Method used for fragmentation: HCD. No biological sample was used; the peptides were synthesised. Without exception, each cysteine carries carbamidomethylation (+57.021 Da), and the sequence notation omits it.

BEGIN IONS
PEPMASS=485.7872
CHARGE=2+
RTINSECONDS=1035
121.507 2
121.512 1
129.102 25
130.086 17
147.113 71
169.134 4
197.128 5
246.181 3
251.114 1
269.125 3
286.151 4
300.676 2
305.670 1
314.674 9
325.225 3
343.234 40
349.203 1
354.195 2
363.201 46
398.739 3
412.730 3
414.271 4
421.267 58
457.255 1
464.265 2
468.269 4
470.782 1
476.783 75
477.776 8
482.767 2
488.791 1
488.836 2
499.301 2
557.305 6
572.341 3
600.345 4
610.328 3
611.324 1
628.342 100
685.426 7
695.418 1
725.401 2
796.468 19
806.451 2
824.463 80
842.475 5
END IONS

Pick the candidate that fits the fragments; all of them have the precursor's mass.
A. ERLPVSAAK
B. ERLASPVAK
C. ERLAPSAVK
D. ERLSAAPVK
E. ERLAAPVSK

ERLSAAPVK (D). Series b and y, matched ions: 7 for A, 9 for B, 10 for C, 14 for D and 7 for E.

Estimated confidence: 99%
Fragment ions: y1 = 147.113, y2 = 246.181, y3 = 343.234, y4 = 414.271, y6 = 572.341, y7 = 685.426, y8^2+ = 421.267, b2 = 286.151, b5 = 557.305, b6 = 628.342, b6^2+ = 314.674, b7 = 725.401, b7^2+ = 363.201, b8 = 824.463, y1-H2O = 129.102, y1-NH3 = 130.086, y3-H2O = 325.225, b2-NH3 = 269.125, b6-H2O = 610.328, b6-H2O^2+ = 305.670, b7-H2O^2+ = 354.195, b8-H2O = 806.451, a6 = 600.345, a8 = 796.468, parent-H2O^2+ = 476.783, PV-CO internal = 169.134, PV internal = 197.128